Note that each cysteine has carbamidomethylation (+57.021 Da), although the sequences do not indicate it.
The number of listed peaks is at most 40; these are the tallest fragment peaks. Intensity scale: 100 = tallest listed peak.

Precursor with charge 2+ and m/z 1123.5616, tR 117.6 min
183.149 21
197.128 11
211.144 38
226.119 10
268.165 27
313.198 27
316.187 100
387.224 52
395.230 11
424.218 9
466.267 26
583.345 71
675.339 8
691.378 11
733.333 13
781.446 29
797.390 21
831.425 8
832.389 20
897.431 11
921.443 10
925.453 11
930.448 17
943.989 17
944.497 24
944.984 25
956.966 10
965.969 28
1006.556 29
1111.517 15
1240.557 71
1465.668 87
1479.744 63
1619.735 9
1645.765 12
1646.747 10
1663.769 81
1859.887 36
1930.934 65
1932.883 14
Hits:
1. RGVPQSGDGAGEEPQPTPVAPLS, 90%
PTMs: none
Formula: C95H152N28O35
Theoretical neutral mass: 2245.0975 Da
Precursor mass error: +5.0 ppm
Measured neutral mass: 2245.109 Da
Termini: one end was not made by the enzyme
Fragment ions:
m/z 183.149: int(PL-CO)
m/z 197.128: int(VP)
m/z 211.144: int(PL)
m/z 226.119: int(PQ)
m/z 268.165: int(PVA)
m/z 313.198: b(3)
m/z 316.187: y(3)
m/z 387.224: y(4)
m/z 395.230: int(PTPV)
m/z 424.218: int(PQPT)
m/z 466.267: int(PTPVA)
m/z 583.345: y(6)
m/z 733.333: b(15)^2
m/z 781.446: y(8)
m/z 797.390: b(8)
m/z 832.389: b(17)^2
m/z 921.443: b(19)-H2O^2
m/z 925.453: b(10)
m/z 930.448: b(19)^2
m/z 956.966: b(20)-H2O^2
m/z 965.969: b(20)^2
m/z 1006.556: y(10)
m/z 1111.517: b(12)
m/z 1240.557: b(13)
m/z 1465.668: b(15)
m/z 1645.765: b(17)-H2O
m/z 1646.747: b(17)-NH3
m/z 1663.769: b(17)
m/z 1859.887: b(19)
m/z 1930.934: b(20)

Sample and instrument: Recorded for this sample: organism: Synechococcus; treatment: cyanophage infection. Peptides were produced with trypsin as the protease. These are HCD spectra acquired on Q Exactive.